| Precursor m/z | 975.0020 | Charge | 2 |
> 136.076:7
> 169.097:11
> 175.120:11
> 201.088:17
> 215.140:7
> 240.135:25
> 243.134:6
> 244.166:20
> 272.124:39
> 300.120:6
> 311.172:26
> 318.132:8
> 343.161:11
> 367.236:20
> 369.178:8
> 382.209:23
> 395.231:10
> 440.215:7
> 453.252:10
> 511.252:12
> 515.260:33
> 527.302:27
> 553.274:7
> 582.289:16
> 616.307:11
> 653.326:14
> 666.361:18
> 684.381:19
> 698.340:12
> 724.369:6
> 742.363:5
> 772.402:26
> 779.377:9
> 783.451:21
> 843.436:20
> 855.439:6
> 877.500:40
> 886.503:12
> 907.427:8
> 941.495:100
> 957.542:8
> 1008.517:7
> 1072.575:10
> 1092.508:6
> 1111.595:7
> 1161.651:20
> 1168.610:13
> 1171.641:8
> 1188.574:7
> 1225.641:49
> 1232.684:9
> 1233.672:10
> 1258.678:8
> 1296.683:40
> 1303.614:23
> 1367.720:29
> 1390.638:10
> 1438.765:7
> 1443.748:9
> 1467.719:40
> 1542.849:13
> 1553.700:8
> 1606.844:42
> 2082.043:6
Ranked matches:
1. AEAAPAAAAGGGIPGM(ox)LPWPK, firm
Mods: oxidation on M16 | Formula: C88H137N23O25S | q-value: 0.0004
Identified fragments: 244.166: y(2); 527.302: y(4); 941.495: y(8); 1111.595: y(10); 1168.610: y(11); 1225.641: y(12); 1296.683: y(13); 1367.720: y(14); 1438.765: y(15); 1606.844: y(17); 201.088: b(2); 272.124: b(3); 343.161: b(4); 440.215: b(5); 511.252: b(6); 582.289: b(7); 653.326: b(8); 724.369: b(9); 1008.517: b(13); 877.500: y(8)-CH4SO; 1161.651: y(12)-CH4SO; 1232.684: y(13)-CH4SO; 1542.849: y(17)-CH4SO; 169.097: int AP; 240.135: int AAP; 311.172: int AAPA; 369.178: int EAAP; 382.209: int PAAAA

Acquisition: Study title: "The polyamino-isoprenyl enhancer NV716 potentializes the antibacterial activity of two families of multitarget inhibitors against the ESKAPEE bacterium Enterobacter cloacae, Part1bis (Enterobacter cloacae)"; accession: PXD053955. The sample analysed here came from Enterobacter cloacae. Conditions of this sample: strain: ATCC 23355; material: cell lysate; extract: streptavidin enrichment of click-labelled proteins. The digesting enzyme was trypsin. Acquired on Q Exactive Plus. Fragments with a clear isotope pattern were recalculated as singly charged ions.